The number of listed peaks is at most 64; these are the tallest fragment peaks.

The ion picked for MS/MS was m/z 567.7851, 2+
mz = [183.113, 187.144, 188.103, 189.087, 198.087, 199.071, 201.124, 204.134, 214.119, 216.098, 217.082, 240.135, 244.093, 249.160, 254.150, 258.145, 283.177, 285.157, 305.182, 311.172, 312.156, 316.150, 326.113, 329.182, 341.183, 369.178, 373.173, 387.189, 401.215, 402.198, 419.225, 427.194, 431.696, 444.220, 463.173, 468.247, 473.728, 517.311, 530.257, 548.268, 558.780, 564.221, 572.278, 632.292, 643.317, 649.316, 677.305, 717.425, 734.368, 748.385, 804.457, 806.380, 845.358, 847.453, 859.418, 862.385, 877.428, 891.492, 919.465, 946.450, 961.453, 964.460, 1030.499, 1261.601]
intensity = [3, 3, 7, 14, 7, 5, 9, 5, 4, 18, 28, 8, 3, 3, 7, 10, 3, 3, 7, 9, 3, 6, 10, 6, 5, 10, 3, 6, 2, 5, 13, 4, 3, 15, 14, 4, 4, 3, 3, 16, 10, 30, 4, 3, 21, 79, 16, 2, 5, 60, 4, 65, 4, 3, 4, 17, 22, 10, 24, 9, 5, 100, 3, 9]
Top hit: GISEVTENTGK - 99%
Precursor mass error: -0.7 ppm; Share of listed intensity explained: 60%; Cleavages seen: 8 of 10; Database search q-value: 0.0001; From protein: mRNA-capping enzyme subunit beta (CET1, O13297); Organism: Saccharomyces cerevisiae; Measured neutral mass: 1133.556 Da; Order taken from the database: G1-I2, G10-K11
Peak annotations:
- internal IS-H2O, 183.113
- internal NT-CO, 188.103
- internal SE-CO, 189.087
- internal NT-H2O, 198.087
- internal SE-H2O, 199.071
- internal IS, 201.124
- y2+, 204.134
- internal NT, 216.098
- internal SE, 217.082
- b3-H2O+, 240.135
- internal EN, 244.093
- b3+, 258.145
- y3+, 305.182
- internal SEV, 316.150
- b4-H2O+, 369.178
- b4+, 387.189
- y4-H2O+, 401.215
- y4-NH3+, 402.198
- y4+, 419.225
- b5-H2O+, 468.247
- y9-H2O++, 473.728
- y5-H2O+, 530.257
- y5+, 548.268
- precursor-H2O++, 558.780
- y6-NH3+, 632.292
- y6+, 649.316
- y7+, 748.385
- y8-H2O+, 859.418
- y8+, 877.428
- y9-H2O+, 946.450
- y9+, 964.460

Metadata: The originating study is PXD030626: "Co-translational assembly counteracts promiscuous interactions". Taxon: Saccharomyces cerevisiae. The study asks whether structural motifs in yeast nucleoporins drive co-translational assembly of nuclear pore subcomplexes. Quantitative mass spectrometry of StrepII-tagged Nsp1 pull-downs compared complex composition between Nup57 wild-type and Nup57 mutant strains (alpha-beta domain deletion and CCS1 chimeras with Nup82). The sample: material: affinity pull-down eluate. The protease here was trypsin. Acquisition was done on Orbitrap Fusion Lumos. The software merged each recognised isotope cluster into one peak at charge 1.